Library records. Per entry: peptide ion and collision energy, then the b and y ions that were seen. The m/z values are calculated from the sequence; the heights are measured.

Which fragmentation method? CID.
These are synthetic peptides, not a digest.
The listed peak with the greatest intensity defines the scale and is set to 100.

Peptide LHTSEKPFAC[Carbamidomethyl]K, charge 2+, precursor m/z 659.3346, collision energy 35
251.150 60 b2
307.143 7 y2
352.198 13 b3
378.181 6 y3
397.214 1 b7++
439.230 2 b4
440.223 1 y7++
470.748 1 b8++
506.267 1 b9++
525.249 5 y4
534.263 15 y9++
568.273 18 b5
586.282 23 b10++
602.793 35 y10++
622.302 37 y5
696.367 11 b6
750.397 22 y6
793.420 1 b7
879.439 7 y7
940.489 6 b8
966.471 42 y8
1011.526 10 b9
1067.519 100 y9
1171.556 5 b10
1204.578 1 y10

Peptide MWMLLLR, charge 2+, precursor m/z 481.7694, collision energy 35
175.119 5 y1
257.689 1 y4++
288.203 14 y2
318.127 60 b2
323.209 2 y5++
401.287 17 y3
416.249 4 y6++
449.168 20 b3
514.371 30 y4
562.252 7 b4
645.412 100 y5
675.336 8 b5
788.420 3 b6
831.491 16 y6

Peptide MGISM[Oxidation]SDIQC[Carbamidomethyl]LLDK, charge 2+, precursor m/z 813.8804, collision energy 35
262.140 14 y2
302.153 9 b3
375.224 26 y3
389.185 5 b4
445.244 1 y7++
488.308 19 y4
536.221 12 b5
546.274 1 y9++
619.791 8 y10++
623.253 5 b6
648.339 60 y5
663.307 52 y11++
719.849 34 y12++
738.280 23 b7
748.360 13 y13++
776.397 61 y6
851.364 15 b8
889.481 36 y7
979.422 20 b9
1004.508 47 y8
1091.540 100 y9
1139.453 11 b10
1238.576 37 y10
1252.537 17 b11
1325.608 55 y11
1365.621 21 b12
1438.692 1 y12
1480.648 15 b13
1495.713 1 y13

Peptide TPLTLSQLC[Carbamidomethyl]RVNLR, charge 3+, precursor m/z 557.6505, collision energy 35
175.119 1 y1
199.108 4 b2
251.161 1 y4++
288.203 1 y2
312.192 9 b3
329.211 2 y5++
402.246 2 y3
409.227 5 y6++
413.239 6 b4
465.769 4 y7++
501.314 2 y4
526.324 7 b5
529.798 10 y8++
573.314 43 y9++
585.819 1 b10++
613.356 2 b6
629.856 30 y10++
635.353 2 b11++
657.415 1 y5
680.380 100 y11++
692.374 2 b12++
736.922 90 y12++
741.414 1 b7
748.916 2 b13++
785.448 10 y13++
817.446 1 y6
854.498 1 b8
1014.529 1 b9
1170.630 1 b10

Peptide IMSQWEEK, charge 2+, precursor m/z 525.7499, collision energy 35
245.132 17 b2
276.155 3 y2
296.142 1 y4++
332.164 2 b3
403.688 2 y6++
405.198 2 y3
460.222 2 b4
469.208 3 y7++
591.277 6 y4
646.302 1 b5
719.336 4 y5
775.344 3 b6
806.368 100 y6
904.387 2 b7
937.408 9 y7

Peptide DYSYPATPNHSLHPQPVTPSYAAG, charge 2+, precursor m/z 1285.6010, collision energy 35
366.130 1 b3
381.177 1 y4
468.209 1 y5
529.193 1 b4
565.262 32 y6
626.246 1 b5
666.309 20 y7
669.346 1 y13++
673.804 1 b12++
697.283 1 b6
712.862 1 y14++
742.334 1 b13++
781.392 2 y15++
790.860 1 b14++
798.330 4 b7
838.413 1 y16++
854.889 6 b15++
862.430 43 y9
886.939 9 y17++
895.383 2 b8
937.463 13 y18++
952.950 6 b17++
972.982 3 y19++
990.489 3 y10
1003.474 14 b18++
1009.426 2 b9
1021.508 100 y20++
1052.000 2 b19++
1087.542 83 y11
1095.516 4 b20++
1103.040 25 y21++
1146.485 24 b10
1146.556 24 y22++
1177.048 16 b21++
1212.566 47 b22++
1224.601 18 y12
1228.088 78 y23++
1233.517 6 b11
1248.085 52 b23++
1337.685 4 y13
1346.601 14 b12
1424.717 20 y14
1483.660 94 b13
1561.776 8 y15
1580.713 3 b14
1675.819 3 y16
1708.771 53 b15
1772.871 79 y17
1805.824 1 b16
1873.919 8 y18
1904.893 23 b17
1944.956 5 y19

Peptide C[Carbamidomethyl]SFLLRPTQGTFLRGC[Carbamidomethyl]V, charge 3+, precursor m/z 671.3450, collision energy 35
246.123 1 y4++
248.070 6 b2
278.117 1 y2
335.138 1 y3
376.200 3 y6++
389.207 13 b6++
395.138 22 b3
455.234 3 y8++
488.258 2 b8++
491.239 6 y4
508.222 13 b4
519.263 6 y9++
552.287 14 b9++
580.798 8 b10++
604.324 21 y5
618.314 25 y11++
621.307 16 b5
631.322 19 b11++
696.364 57 y12++
704.856 6 b12++
751.392 14 y6
752.906 94 y13++
761.398 4 b13++
777.408 9 b6
809.448 74 y14++
839.448 8 b14++
852.440 6 y7
874.460 13 b7
882.983 100 y15++
909.461 11 y8
926.499 10 y16++
947.974 3 b16++
975.508 2 b8
1037.520 2 y9
1103.567 1 b9
1138.567 2 y10
1160.588 1 b10
1235.620 2 y11
1261.636 1 b11

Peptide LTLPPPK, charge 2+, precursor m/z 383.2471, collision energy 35
147.113 10 y1
215.139 45 b2
219.639 1 y4++
244.166 2 y2
276.181 18 y5++
328.223 4 b3
341.218 7 y3
425.276 2 b4
438.271 92 y4
522.329 2 b5
551.355 100 y5
619.381 4 b6
652.403 11 y6

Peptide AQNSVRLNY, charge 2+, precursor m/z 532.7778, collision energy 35
182.081 8 y1
200.103 31 b2
283.158 2 y4++
296.124 14 y2
314.146 10 b3
328.677 1 b6++
385.219 3 b7++
401.178 9 b4
409.208 10 y3
442.241 69 b8++
497.259 7 y8++
500.246 11 b5
565.309 42 y4
656.347 20 b6
664.378 27 y5
751.410 26 y6
769.432 29 b7
865.453 100 y7
883.474 15 b8
993.511 1 y8

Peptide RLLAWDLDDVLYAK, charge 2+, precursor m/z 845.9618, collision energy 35
270.192 2 b2
381.213 33 y3
383.277 4 b3
412.213 1 y7++
434.756 2 b7++
454.314 7 b4
468.755 1 y8++
492.269 3 b8++
494.297 18 y4
526.269 1 y9++
549.783 12 b9++
593.366 57 y5
599.317 8 b10++
619.309 1 y10++
640.393 18 b5
654.827 1 y11++
655.859 9 b11++
708.393 37 y6
711.369 27 y12++
737.390 5 b12++
755.420 78 b6
767.911 4 y13++
772.909 3 b13++
823.420 25 y7
868.504 8 b7
936.504 48 y8
983.531 50 b8
1051.531 7 y9
1098.558 100 b9
1197.626 60 b10
1237.610 6 y10
1308.647 3 y11
1310.710 85 b11
1421.731 2 y12
1473.774 38 b12
1534.815 6 y13
1544.811 31 b13

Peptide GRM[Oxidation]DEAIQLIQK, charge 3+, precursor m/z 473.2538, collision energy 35
138.089 1 y2++
147.113 9 y1
181.086 1 b3++
214.130 1 b2
251.173 2 y4++
275.171 9 y2
303.121 4 b5++
315.203 9 y5++
338.640 20 b6++
361.165 1 b3
371.745 18 y6++
388.255 22 y3
395.182 100 b7++
407.263 8 y7++
459.211 30 b8++
476.192 1 b4
501.340 29 y4
515.753 34 b9++
529.298 1 y9++
572.295 40 b10++
602.816 2 y10++
605.235 7 b5
629.398 72 y5
636.324 99 b11++
676.272 30 b6
742.482 12 y6
789.356 9 b7
813.519 3 y7
917.415 1 b8
1030.499 1 b9
1143.583 1 b10